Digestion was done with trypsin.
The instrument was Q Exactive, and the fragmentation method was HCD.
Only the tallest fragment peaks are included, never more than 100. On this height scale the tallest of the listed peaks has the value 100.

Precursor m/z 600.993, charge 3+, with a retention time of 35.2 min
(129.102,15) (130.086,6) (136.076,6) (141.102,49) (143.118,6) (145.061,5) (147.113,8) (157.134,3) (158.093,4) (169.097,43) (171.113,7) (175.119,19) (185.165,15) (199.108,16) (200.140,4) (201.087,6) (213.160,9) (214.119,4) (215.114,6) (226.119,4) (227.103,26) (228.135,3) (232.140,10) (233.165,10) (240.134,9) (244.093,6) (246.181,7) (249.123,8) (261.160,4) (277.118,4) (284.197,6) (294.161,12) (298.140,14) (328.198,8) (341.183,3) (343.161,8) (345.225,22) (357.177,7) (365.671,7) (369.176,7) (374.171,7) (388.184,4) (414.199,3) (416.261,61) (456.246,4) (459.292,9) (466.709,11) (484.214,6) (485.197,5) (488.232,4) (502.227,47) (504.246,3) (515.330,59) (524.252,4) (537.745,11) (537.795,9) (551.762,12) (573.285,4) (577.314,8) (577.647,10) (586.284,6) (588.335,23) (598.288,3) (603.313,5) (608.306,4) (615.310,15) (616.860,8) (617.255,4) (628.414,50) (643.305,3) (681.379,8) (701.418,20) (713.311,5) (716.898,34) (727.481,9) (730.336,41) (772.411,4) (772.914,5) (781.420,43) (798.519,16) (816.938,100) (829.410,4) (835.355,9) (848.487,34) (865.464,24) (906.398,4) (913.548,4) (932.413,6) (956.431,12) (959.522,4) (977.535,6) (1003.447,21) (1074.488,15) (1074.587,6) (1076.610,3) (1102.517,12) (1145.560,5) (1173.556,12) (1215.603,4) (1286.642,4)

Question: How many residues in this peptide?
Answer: The peptide has 17 residues.

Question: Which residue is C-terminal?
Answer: Arginine, R.

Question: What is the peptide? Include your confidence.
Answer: APAEAERYDAVLVAIGR
Reliability: 0.99

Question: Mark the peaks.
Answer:
- 816.938: y15²⁺
- 416.261: y4
- 515.330: y5
- 628.414: y6
- 141.102: a2
- 502.227: b9²⁺
- 169.097: b2
- 781.420: y14²⁺
- 716.898: y13²⁺
- 865.464: y16²⁺
- 345.225: y3
- 1003.447: b9
- 175.119: y1
- 798.519: y8
- 1074.488: b10
- 185.165: int. VL-CO
- 298.140: int. PAE
- 1173.556: b11
- 537.745: b10²⁺
- 577.647: y16³⁺ isotope
- 232.140: y2
- 727.481: y7
- 240.134: b3
- 213.160: int. VL
- 616.860: y11²⁺
- 577.314: y16³⁺
- 328.198: y3-NH3
- 681.379: y12²⁺
- 369.176: b4
- 171.113: int. AV
- 136.076: immonium Y
- 215.114: y2-NH3
- 143.118: int. AV-CO
- 284.197: int. AVL
- 201.087: int. AE
- 1145.560: a11
- 772.914: y14-NH3²⁺
- 772.411: y14-H2O²⁺
- 158.093: y1-NH3
- 1286.642: b12
- 913.548: y9
- 341.183: a4
- 1076.610: y10
Apparently also in the isolation window: SGDKNIDPEFIENVVK (3+, m/z 601.98): b2 145.061, y1 147.113, y2 246.181, b4 388.184, y4 459.292, y5 588.335, b6 615.310, y6 701.418, b7 730.336, y7 848.487, b9 956.431, y8 977.535, y9 1074.587